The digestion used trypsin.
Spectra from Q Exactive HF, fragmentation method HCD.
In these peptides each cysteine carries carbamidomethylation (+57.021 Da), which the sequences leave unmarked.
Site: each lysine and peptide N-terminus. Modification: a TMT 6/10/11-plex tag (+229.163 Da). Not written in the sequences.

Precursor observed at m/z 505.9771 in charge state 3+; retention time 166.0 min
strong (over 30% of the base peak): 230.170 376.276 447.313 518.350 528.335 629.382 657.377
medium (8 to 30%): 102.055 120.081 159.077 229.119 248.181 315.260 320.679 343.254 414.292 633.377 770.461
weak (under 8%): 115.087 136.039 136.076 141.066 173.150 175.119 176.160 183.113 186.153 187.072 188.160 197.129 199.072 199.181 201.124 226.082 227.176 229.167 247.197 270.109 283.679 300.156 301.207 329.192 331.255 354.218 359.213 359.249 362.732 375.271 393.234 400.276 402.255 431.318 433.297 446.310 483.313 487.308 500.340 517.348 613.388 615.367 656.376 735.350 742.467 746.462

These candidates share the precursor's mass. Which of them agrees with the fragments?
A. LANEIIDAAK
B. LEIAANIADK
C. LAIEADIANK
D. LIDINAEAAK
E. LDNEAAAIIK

LANEIIDAAK, listed as A.

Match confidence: secure, 99%
Matched peaks: imm(E) (102.055), DA-CO internal (159.077), DA internal (187.072), II-CO internal (199.181), ID-CO internal (201.124), II internal (227.176), ID internal (229.119), intact tag (230.170), IDA internal (300.156), a1 (315.260), b1 (343.254), y1-NH3 (359.249), y1 (376.276), b2 (414.292), y2 (447.313), a3 (500.340), y3 (518.350), b3 (528.335), y4-H2O (615.367), a4 (629.382), y4 (633.377), b4 (657.377), a5 (742.467), y5 (746.462), b5 (770.461)